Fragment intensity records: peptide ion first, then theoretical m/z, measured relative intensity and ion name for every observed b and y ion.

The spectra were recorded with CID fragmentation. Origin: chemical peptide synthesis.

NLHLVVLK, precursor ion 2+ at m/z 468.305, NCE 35
147.113 4 y1
228.134 9 b2
260.197 4 y2
286.213 1 y5²⁺
289.176 1 b5²⁺
338.711 1 b6²⁺
354.742 100 y6²⁺
359.265 8 y3
365.193 13 b3
395.253 1 b7²⁺
411.284 13 y7²⁺
458.334 10 y4
478.277 4 b4
571.418 24 y5
577.346 7 b5
676.414 11 b6
708.477 72 y6
789.498 15 b7
821.561 1 y7

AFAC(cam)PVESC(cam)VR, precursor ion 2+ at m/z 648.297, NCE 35
219.113 6 b2
274.187 1 y2
290.150 7 b3
423.711 6 y7²⁺
434.218 4 y3
450.181 22 b4
503.726 32 y8²⁺
521.250 12 y4
539.244 18 y9²⁺
547.233 1 b5
612.779 3 y10²⁺
749.361 2 y6
775.344 6 b7
846.414 100 y7
862.376 2 b8
1006.444 12 y8
1022.407 1 b9
1077.482 9 y9
1121.475 2 b10
1224.550 1 y10

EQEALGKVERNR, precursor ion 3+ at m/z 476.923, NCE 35
175.119 1 y1
223.135 7 y3²⁺
258.108 2 b2
287.656 1 y4²⁺
289.162 1 y2
337.191 9 y5²⁺
387.151 1 b3
401.238 3 y6²⁺
428.232 9 b8²⁺
429.749 100 y7²⁺
445.263 2 y3
458.188 1 b4
486.291 53 y8²⁺
492.753 1 b9²⁺
521.809 73 y9²⁺
571.272 1 b5
574.306 1 y4
586.331 55 y10²⁺
627.826 3 b11²⁺
628.294 1 b6
650.360 1 y11²⁺
673.374 1 y5
756.389 1 b7
801.469 1 y6
855.457 1 b8
858.490 1 y7
971.574 1 y8
984.500 1 b9

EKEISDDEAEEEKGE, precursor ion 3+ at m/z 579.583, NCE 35
167.092 1 y3²⁺
194.097 1 b3²⁺
205.082 7 y2
258.145 5 b2
294.155 1 b5²⁺
296.135 4 y5²⁺
333.177 23 y3
351.669 16 b6²⁺
360.656 19 y6²⁺
387.187 20 b3
396.175 52 y7²⁺
409.182 2 b7²⁺
460.696 11 y8²⁺
462.219 55 y4
473.704 13 b8²⁺
500.271 46 b4
509.222 33 b9²⁺
518.209 26 y9²⁺
587.304 6 b5
591.262 100 y5
619.239 44 y11²⁺
638.265 14 b11²⁺
675.781 6 y12²⁺
702.330 29 b6
702.786 29 b12²⁺
720.305 85 y6
740.302 10 y13²⁺
766.834 21 b13²⁺
791.342 48 y7
795.344 15 b14²⁺
804.350 3 y14²⁺
817.357 10 b7
920.384 4 y8
946.400 24 b8
1017.437 11 b9
1035.411 2 y9
1146.480 3 b10
1150.438 1 y10
1275.522 1 b11
1350.554 1 y12
1404.565 1 b12

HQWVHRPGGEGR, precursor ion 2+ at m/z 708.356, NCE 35
232.140 35 y2
266.125 18 b2
361.183 1 y3
418.204 3 y4
422.720 1 b6²⁺
452.204 15 b3
471.246 1 b7²⁺
475.226 2 y5
482.757 5 y9²⁺
499.757 1 b8²⁺
528.268 3 b9²⁺
551.273 19 b4
572.279 100 y6
575.797 33 y10²⁺
592.789 3 b10²⁺
621.300 9 b11²⁺
639.826 21 y11²⁺
688.331 23 b5
728.380 6 y7
844.432 54 b6
865.439 11 y8
941.485 3 b7
964.507 7 y9
998.507 5 b8
1055.528 5 b9
1150.586 12 y10
1184.571 72 b10
1241.592 20 b11
1278.645 1 y11

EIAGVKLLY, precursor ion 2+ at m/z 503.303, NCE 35
182.081 63 y1
243.134 11 b2
295.165 11 y2
299.682 1 b6²⁺
314.171 3 b3
318.210 1 y5²⁺
356.224 2 b7²⁺
371.193 2 b4
382.239 11 y7²⁺
408.249 3 y3
412.766 12 b8²⁺
438.781 1 y8²⁺
470.261 13 b5
536.344 100 y4
598.356 1 b6
635.413 6 y5
692.434 13 y6
711.440 4 b7
763.471 39 y7
824.524 40 b8
876.555 1 y8

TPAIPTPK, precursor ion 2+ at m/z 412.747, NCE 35
147.113 1 y1
199.108 21 b2
221.637 1 y4²⁺
244.166 7 y2
270.145 15 b3
278.179 1 y5²⁺
313.697 1 y6²⁺
345.213 1 y3
362.224 100 y7²⁺
383.229 30 b4
442.266 45 y4
480.282 1 b5
555.350 14 y5
581.329 6 b6
626.387 62 y6
678.382 1 b7
723.440 5 y7

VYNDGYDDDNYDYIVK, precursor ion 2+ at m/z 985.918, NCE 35
359.265 9 y3
377.182 5 b3
492.209 13 b4
515.248 1 y8²⁺
522.329 19 y4
549.230 4 b5
630.275 1 y10²⁺
637.356 21 y5
711.807 2 y11²⁺
712.294 10 b6
740.317 3 y12²⁺
800.419 16 y6
827.321 11 b7
914.462 22 y7
936.384 18 y15²⁺
942.348 10 b8
1029.489 26 y8
1057.375 7 b9
1144.516 40 y9
1171.417 4 b10
1259.543 100 y10
1334.481 6 b11
1422.606 22 y11
1449.508 11 b12
1479.627 41 y12
1594.654 25 y13
1612.571 7 b13
1708.697 15 y14
1725.655 7 b14
1824.724 7 b15
1871.761 1 y15

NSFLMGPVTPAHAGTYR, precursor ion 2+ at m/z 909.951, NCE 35
338.182 1 y2
349.151 18 b3
436.722 1 y8²⁺
439.230 1 y3
462.235 10 b4
487.246 3 y9²⁺
496.251 9 y4
536.780 1 y10²⁺
567.289 12 y5
585.307 6 y11²⁺
593.275 5 b5
613.817 18 y12²⁺
626.811 1 b12²⁺
650.297 5 b6
662.329 1 b13²⁺
704.347 11 y6
735.880 18 y14²⁺
741.364 1 b15²⁺
747.349 1 b7
775.385 2 y7
846.418 5 b8
852.930 2 y16²⁺
872.437 78 y8
947.466 7 b9
973.485 34 y9
1044.518 1 b10
1072.553 3 y10
1115.555 2 b11
1169.606 74 y11
1226.628 100 y12
1252.614 8 b12
1323.651 7 b13
1357.668 36 y13
1380.673 1 b14
1470.752 6 y14
1481.721 2 b15
1617.821 1 y15
1644.784 3 b16

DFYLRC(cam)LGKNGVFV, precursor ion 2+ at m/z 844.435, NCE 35
263.103 2 b2
265.155 2 y2
364.223 1 y3
417.248 1 y8²⁺
421.245 2 y4
426.166 5 b3
497.263 12 y9²⁺
513.247 1 b8²⁺
535.287 100 y5
539.250 2 b4
575.313 2 y10²⁺
577.295 3 b9²⁺
631.856 1 y11²⁺
634.316 7 b10²⁺
662.827 3 b11²⁺
663.382 5 y6
695.351 12 b5
712.361 10 b12²⁺
713.387 8 y12²⁺
720.404 8 y7
785.895 10 b13²⁺
786.921 27 y13²⁺
833.488 1 y8
855.382 5 b6
968.466 37 b7
993.519 2 y9
1025.487 20 b8
1149.620 3 y10
1153.582 16 b9
1262.704 2 y11
1267.625 3 b10
1324.647 1 b11
1423.715 2 b12
1425.767 1 y12
1570.783 1 b13
1572.836 1 y13